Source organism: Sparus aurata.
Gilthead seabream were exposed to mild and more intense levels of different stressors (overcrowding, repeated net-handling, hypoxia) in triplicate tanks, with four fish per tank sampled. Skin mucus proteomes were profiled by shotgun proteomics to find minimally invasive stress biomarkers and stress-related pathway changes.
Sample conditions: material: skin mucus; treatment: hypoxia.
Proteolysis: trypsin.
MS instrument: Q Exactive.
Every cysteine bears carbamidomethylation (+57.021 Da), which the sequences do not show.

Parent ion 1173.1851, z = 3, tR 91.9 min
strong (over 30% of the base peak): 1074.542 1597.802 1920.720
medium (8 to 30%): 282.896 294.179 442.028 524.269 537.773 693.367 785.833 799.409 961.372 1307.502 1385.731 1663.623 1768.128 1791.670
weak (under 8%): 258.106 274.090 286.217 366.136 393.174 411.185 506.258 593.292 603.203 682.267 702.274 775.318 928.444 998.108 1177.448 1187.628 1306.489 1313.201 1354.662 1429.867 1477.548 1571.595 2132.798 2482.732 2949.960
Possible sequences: {"SSEEEGRGESEEGGGGEAGEPDPTLPCTEDVILK": 0.90}
Molecular formula: C142H225N39O63S | Bond coverage: 12 of 33 | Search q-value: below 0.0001 | Protein match: GIT ArfGAP 1 (GIT1, A0A671X7Q4) | Order taken from the database: S1-R7, G8-E9, S10-E11, G16-E17, A18-G19, P21-D22, P23-T24, P26-K34
Identified fragments: internal GEA (258.106); internal PDPT (411.185); internal PDPTL (524.269); y9 2+ (537.773); internal PCTED (603.203); b13 2+ (682.267); y12 2+ (693.367); internal PCTEDV (702.274); b7 (775.318); y14 2+ (799.409); b9 (961.372); y9 (1074.542); b11 (1177.448); y10 (1187.628); b12 (1306.489); b12 isotope (1307.502); y12 (1385.731); b15 (1477.548); y14 (1597.802); b17 (1663.623); b19 (1791.670); b20 (1920.720); b22 (2132.798)